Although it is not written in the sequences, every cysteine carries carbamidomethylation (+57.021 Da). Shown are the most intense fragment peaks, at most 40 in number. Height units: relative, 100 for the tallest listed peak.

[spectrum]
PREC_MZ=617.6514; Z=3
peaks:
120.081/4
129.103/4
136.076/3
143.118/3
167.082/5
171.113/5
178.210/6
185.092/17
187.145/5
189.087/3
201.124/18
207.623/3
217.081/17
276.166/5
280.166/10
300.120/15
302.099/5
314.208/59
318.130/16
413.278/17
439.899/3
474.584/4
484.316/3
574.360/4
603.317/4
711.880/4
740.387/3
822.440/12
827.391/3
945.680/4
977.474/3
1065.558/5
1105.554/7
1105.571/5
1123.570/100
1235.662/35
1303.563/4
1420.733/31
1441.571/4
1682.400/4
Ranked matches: {"TDTLPSIPTGQHHFTAK": "fairly high, 90%"}
PTMs: none; Molecular formula: C82H127N23O26; Theoretical neutral mass: 1849.9323 Da; Intensity explained: 53%; Cleavages seen: 6 of 16; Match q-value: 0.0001; Order not shown by the fragments: T1-D2, P5-I7, P8-Q11, H13-K17
Fragment assignments: Imm-F at 120.081 | y1-H2O at 129.103 | internal-PS-H2O at 167.082 | internal-PS at 185.092 | a2 at 189.087 | y2-NH3 at 201.124 | b2 at 217.081 | b3-H2O at 300.120 | b3 at 318.130 | y5 at 603.317 | y6 at 740.387 | y10-H2O at 1105.554 | y10 at 1123.570 | y13 at 1420.733

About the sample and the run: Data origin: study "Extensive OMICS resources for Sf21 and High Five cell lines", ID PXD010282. Organisms in this study: Spodoptera frugiperda and Trichoplusia ni. Recorded for this sample: strain: High Five; material: cells; extract: tryptic peptides, high pH reversed-phase prefractionated; method: MaxQuant Andromeda peak list, HCD FTMS. The protease used was trypsin. Peaks come from MaxQuant's processed lists, in which most multiply charged fragments are given as 1+.